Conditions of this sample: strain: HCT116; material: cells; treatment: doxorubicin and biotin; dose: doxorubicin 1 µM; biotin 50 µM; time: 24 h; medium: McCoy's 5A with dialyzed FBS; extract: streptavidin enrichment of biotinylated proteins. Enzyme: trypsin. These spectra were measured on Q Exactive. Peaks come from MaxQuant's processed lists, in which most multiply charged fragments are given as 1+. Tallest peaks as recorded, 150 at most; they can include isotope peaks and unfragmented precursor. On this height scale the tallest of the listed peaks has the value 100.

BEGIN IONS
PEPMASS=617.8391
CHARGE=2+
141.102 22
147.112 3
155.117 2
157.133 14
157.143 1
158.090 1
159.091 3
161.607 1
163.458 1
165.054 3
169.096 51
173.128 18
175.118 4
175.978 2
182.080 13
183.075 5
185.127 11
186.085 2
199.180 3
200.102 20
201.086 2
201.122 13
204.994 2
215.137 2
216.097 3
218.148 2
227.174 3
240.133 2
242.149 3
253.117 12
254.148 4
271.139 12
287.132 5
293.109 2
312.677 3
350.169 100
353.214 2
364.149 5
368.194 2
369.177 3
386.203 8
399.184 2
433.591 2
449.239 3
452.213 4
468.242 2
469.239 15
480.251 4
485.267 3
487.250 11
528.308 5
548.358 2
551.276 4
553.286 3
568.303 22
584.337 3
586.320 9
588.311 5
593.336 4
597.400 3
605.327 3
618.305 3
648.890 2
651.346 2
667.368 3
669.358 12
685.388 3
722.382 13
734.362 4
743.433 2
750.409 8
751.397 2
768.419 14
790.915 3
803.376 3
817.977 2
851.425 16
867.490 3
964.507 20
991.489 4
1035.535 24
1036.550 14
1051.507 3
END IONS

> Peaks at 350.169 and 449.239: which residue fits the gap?
The residue matching the gap of 99.070 is valine (V), residue mass 99.068.

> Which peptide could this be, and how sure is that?
  TVTNAVVTVPAY (99%)

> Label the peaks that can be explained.
350.169 = y3+, 568.303 = b6-H2O+, 173.128 = a2+, 469.239 = b5-H2O+, 768.419 = b8-H2O+, 201.122 = b2+, 182.080 = y1+, 253.117 = y2+, 487.250 = b5+, 586.320 = b6+, 386.203 = int VTNA, 287.132 = int TNA, 667.368 = b7-H2O+, 685.388 = b7+, 867.490 = b9-H2O+, 449.239 = y4+, 399.184 = b4-NH3+

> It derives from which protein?
Heat shock cognate 71 kDa protein (HSPA8, P11142), residues 138 to 149.